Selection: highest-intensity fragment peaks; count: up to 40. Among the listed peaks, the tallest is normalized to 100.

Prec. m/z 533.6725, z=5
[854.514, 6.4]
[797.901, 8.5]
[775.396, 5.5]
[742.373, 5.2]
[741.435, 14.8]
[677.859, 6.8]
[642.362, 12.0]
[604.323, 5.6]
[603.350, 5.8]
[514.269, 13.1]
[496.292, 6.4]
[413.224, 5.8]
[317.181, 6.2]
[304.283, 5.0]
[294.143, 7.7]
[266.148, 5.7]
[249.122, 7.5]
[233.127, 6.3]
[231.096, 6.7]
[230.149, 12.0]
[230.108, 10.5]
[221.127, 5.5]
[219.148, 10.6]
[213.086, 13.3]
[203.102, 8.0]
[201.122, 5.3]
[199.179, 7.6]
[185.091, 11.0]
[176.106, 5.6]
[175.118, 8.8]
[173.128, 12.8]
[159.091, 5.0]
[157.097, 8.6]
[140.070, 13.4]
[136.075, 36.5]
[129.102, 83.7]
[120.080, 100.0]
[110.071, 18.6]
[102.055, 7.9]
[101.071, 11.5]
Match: ETVFTKSPYQEFTDHLVKTHTR
Assignment confidence: confident, 99%
Could also be: n/a
Mass error: -3.1 ppm | Intensity explained: 68% | Bond coverage: 11 of 21 | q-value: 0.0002 | From protein: Small ribosomal subunit protein uS5 (RPS2, P15880) | Position in protein: 258-279 | Species: Homo sapiens | Stretches of unproven order: E1-T2, V3-Q10, T13-D14, H20-T21
Peak annotations: imm F 120.08 | imm Y 136.08 | imm H 110.07 | y6 741.44 | b2-H2O 213.09 | y4 514.27 | TV-CO internal 173.13 | y5 642.36 | TK internal 230.15 | imm Q 101.07 | SP internal 185.09 | y1 175.12 | SP-CO internal 157.10 | y13-NH3++ 797.90 | a2 203.10 | a1 102.06 | y4-NH3++ 249.12 | y11++ 677.86 | b2 231.10 | y7 854.51 | y8++ 496.29 | TKS internal 317.18 | y3 413.22 | y10++ 604.32 | b7-H2O 775.40 | TV internal 201.12 | y12++ 742.37

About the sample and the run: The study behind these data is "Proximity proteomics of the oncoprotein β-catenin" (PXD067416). Organism: Homo sapiens. The sample: strain: HEK293T; material: cells, streptavidin pull-down of biotinylated proteins; treatment: biotin; dose: 500 µM biotin; time: 0.5 h biotin labelling; medium: DMEM with 10% fetal bovine serum. The protein sample was treated with trypsin for digestion. Which instrument and fragmentation? LTQ Orbitrap Velos and HCD.